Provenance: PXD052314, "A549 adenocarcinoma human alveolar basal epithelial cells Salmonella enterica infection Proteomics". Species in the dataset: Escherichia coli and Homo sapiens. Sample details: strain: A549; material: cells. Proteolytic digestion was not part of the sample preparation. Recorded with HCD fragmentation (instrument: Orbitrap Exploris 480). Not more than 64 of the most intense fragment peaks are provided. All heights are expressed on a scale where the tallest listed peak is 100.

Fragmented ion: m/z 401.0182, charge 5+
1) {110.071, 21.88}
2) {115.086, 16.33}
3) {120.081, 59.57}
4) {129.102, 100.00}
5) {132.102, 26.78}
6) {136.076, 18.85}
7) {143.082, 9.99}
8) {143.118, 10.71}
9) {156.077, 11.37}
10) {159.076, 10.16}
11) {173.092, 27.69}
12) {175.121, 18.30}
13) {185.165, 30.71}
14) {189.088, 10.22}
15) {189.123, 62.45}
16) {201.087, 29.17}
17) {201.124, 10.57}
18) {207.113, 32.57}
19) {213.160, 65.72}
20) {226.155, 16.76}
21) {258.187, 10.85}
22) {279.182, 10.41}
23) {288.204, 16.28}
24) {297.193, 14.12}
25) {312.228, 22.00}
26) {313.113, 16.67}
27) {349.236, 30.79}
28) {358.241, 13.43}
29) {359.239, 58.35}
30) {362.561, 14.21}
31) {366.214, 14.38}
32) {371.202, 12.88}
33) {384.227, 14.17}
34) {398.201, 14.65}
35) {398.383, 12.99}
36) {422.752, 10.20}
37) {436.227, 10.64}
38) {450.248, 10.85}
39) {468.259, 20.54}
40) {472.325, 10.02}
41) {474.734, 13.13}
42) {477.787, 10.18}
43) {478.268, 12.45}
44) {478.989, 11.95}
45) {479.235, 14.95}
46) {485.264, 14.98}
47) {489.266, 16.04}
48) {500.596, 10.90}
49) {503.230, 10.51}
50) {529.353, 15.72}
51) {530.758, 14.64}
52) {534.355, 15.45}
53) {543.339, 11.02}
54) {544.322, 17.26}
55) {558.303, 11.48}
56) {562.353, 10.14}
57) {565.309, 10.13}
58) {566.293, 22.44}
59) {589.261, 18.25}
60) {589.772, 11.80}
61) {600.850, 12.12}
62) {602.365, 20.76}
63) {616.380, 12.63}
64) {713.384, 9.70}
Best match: KPASTNSDDVRDEKVKVL
Probability correct: 99%
Calculated mass: 2000.0538 Da; Error: +0.4 ppm; Bonds covered: 8 of 17; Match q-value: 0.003; Organism: Homo sapiens; Neutral mass: 2000.055 Da
Explained peaks:
* 132.10 = y1
* 358.24 = y6²⁺
* 543.34 = y9²⁺
* 362.56 = y9³⁺
* 600.85 = y10²⁺
* 468.26 = y12³⁺
* 226.16 = b2
* 297.19 = b3
* 384.23 = b4
* 213.16 = y2-H2O
* 349.24 = y6-H2O²⁺
* 279.18 = b3-H2O
* 366.21 = b4-H2O